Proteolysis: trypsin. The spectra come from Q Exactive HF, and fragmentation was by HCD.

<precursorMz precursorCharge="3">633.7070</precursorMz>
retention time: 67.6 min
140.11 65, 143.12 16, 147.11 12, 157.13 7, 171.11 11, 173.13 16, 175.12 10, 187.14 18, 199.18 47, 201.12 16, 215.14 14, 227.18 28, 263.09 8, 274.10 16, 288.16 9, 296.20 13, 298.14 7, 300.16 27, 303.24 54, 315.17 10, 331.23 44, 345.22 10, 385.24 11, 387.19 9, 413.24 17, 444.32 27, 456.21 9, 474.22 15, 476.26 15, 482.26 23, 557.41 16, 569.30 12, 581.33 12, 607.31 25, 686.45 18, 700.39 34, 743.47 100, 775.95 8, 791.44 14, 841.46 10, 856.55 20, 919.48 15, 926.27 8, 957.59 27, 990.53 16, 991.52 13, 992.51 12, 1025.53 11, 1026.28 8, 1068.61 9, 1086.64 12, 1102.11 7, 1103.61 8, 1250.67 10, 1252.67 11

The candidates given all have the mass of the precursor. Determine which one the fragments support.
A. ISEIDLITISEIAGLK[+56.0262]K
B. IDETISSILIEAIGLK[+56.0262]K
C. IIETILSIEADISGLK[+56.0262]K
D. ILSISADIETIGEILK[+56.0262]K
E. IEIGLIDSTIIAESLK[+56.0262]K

D.

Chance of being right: 85%
Peak assignments: 143.12 internal IG-CO, 147.11 y1, 171.11 internal IG, 173.13 internal LS-CO, 187.14 internal TI-CO, 199.18 a2, 201.12 internal LS, 215.14 internal TI, 227.18 b2, 274.10 internal SAD, 288.16 internal SIS, 296.20 b3-H2O, 300.16 internal ADI, 331.23 y2, 387.19 internal ISAD, 413.24 internal IGEI, 444.32 y3, 557.41 y4, 686.45 y5, 700.39 b7, 743.47 y6, 856.55 y7, 957.59 y8, 1025.53 b10-H2O, 1068.61 y9-H2O, 1086.64 y9